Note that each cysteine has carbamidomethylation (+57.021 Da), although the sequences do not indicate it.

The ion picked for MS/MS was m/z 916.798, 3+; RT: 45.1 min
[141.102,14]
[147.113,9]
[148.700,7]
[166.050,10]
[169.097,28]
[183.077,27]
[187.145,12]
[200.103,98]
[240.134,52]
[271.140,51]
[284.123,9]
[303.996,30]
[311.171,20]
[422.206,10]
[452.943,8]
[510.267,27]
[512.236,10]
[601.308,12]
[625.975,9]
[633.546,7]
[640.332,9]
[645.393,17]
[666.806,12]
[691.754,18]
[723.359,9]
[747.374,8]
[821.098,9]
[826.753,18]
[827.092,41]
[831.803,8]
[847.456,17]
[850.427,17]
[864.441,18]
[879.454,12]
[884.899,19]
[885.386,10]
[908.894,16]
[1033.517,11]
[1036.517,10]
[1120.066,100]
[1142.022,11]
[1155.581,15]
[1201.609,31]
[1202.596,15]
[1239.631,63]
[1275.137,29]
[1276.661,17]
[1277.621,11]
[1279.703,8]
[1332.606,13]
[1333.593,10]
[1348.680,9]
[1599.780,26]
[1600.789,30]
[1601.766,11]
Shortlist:
#1 AQAPAAPADEVKPAETPAAN(deam)SDQTVAVK, 0.90
Modified residues: deamidation on N20
Formula: C117H190N32O44
Theoretical neutral mass: 2747.3614 Da
Matched intensity: 72%
Bonds covered: 11 of 27
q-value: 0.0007
Stretches of unproven order: A1-Q2, P4-A5, P7-V11, P13-T16, P17-A18, A19-N20, S21-D22, Q23-V27
Peaks accounted for: 141.102 = AP-CO internal | 147.113 = y1+ | 169.097 = AP internal | 183.077 = b2-NH3+ | 200.103 = b2+ | 240.134 = APA internal | 271.140 = b3+ | 284.123 = PAD internal | 311.171 = APAA internal | 422.206 = b5-NH3+ | 510.267 = b6+ | 512.236 = PADEV internal | 601.308 = y12++ | 640.332 = PADEVK internal | 645.393 = y6+ | 826.753 = y25+++ | 827.092 = y25+++ isotope | 847.456 = y8+ | 850.427 = y26+++ | 864.441 = y17++ | 1033.517 = y10+ | 1120.066 = y22++ | 1155.581 = y23++ | 1201.609 = y12+ | 1239.631 = y25++ | 1275.137 = y26++ | 1599.780 = y16+ | 1600.789 = y16+ isotope

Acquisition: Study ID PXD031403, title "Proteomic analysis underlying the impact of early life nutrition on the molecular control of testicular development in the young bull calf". The sample was taken from Bos taurus. enzyme=trypsin. Tandem mass spectra were obtained on Q Exactive by means of HCD fragmentation.